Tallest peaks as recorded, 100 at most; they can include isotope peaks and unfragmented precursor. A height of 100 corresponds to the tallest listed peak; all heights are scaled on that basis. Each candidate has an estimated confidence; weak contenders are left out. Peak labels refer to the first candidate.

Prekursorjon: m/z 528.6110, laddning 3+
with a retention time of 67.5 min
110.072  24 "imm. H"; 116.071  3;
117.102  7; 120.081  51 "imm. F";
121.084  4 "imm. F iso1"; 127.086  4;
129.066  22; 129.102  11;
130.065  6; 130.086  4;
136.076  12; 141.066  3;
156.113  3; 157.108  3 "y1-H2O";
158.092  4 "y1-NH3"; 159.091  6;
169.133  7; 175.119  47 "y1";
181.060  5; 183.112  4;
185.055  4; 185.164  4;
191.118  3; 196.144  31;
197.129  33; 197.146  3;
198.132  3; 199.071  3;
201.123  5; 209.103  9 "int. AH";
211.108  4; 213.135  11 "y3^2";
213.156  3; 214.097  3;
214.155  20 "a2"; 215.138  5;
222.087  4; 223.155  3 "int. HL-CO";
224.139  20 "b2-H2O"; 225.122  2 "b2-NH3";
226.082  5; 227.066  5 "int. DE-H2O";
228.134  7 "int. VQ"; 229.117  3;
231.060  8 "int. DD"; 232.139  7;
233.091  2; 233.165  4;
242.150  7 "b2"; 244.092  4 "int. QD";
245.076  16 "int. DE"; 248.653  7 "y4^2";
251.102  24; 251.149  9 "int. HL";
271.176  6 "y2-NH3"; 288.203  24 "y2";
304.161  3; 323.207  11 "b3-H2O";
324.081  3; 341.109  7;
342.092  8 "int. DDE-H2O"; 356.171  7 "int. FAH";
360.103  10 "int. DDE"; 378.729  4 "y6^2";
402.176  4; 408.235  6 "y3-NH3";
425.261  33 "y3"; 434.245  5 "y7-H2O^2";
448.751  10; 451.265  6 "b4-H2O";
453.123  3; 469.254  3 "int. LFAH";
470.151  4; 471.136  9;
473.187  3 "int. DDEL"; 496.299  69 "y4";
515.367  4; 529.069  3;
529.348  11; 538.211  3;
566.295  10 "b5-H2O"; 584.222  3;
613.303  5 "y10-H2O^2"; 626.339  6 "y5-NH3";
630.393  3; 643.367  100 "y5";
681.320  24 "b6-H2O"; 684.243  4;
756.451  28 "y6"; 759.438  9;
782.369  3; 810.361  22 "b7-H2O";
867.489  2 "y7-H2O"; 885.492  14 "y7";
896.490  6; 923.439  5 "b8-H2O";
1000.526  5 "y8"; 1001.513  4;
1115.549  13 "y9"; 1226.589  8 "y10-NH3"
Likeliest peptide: QIVQDDELFAHLR (prob. 0.99)
Modifications: none | Molecular formula: C70H110N20O22 | Matched intensity: 67% | Backbone bonds with an ion: 10 of 12 | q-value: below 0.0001 | From protein: DNA helicase RecQ (recQ, A0A0B6AJD0) | Taxon: Priestia megaterium
Likely co-fragmented peptide: DYADLLHEDLKVR (3+, m/z 529.61): y4 515.367, y5 630.393, y6 759.438, y7 896.490

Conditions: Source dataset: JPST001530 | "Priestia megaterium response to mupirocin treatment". The sample comes from Priestia megaterium NBRC 15308 = ATCC 14581. Sample conditions: strain: NBRC 15308 (ATCC 14581). Protease for the digest: trypsin. The peptides were measured on Q Exactive.